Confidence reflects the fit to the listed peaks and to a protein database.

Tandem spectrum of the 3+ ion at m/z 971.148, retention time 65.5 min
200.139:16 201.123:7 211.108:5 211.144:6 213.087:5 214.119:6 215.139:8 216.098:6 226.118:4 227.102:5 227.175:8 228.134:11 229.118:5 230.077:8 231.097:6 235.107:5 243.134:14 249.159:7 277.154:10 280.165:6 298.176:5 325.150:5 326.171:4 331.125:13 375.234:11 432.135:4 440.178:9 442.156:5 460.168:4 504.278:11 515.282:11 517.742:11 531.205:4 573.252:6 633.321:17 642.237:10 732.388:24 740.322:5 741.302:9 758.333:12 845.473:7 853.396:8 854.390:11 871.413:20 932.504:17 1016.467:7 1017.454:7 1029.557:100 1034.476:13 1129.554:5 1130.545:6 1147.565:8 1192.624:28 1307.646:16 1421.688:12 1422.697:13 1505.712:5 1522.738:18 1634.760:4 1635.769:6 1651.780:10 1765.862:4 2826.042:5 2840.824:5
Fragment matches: 375.234: y3 +TVR | 504.278: y4 +E | 633.321: y5 +E | 732.388: y6 +V | 845.473: y7 +I | 932.504: y8 +S | 1029.557: y9 +P | 515.282: y9++ | 1192.624: y10 +Y | 1307.646: y11 +D | 1421.688: y12 +N | 1522.738: y13 +T | 1651.780: y14 +E | 228.134: b2 +QV | 758.333: b7 | 871.413: b8 +L | 1034.476: b9 +Y | 1147.565: b10 +L | 1505.712: y13-NH3 | 1634.760: y14-NH3 | 211.108: b2-NH3 | 325.150: b3-NH3 | 440.178: b4-NH3 | 642.237: b6-NH3 | 740.322: b7-H2O | 741.302: b7-NH3 | 854.390: b8-NH3 | 1016.467: b9-H2O | 1017.454: b9-NH3 | 1129.554: b10-H2O | 1130.545: b10-NH3 | 200.139: a2 | 201.123: int SI | 213.087: int ET-H2O | 214.119: int VN | 215.139: int LE-CO | 216.098: int TN | 227.175: int LL | 229.118: int VE | 230.077: int ND | 231.097: int ET | 243.134: int LE | 249.159: int LY-CO | 277.154: int LY | 280.165: int PSI-H2O | 298.176: int PSI | 331.125: int TND | 432.135: int NDSD | 460.168: int ETND | 1422.697: y12 iso1 | 1635.769: y14-NH3 iso1
Best hit: QVNDSDVLYLLETNDYPSIVEETVR
Chance of being right: 0.99
Close rivals: none found
Molecular formula: C127H199N31O47
Theoretical neutral mass: 2910.4135 Da
Backbone bonds with an ion: 17 of 24
Precursor neutral mass: 2910.422 Da
Order taken from the database: Q1-V2, N3-V7, T23-R25

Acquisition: The sample was prepared from Roseburia intestinalis L1-82. Sample details: strain: L1-82; genome: PRJNA30005; medium: YCFA with 0.5% glucose; time: mid-exponential phase. The protein sample was treated with trypsin for digestion. The instrument was Q Exactive, and the fragmentation method was HCD.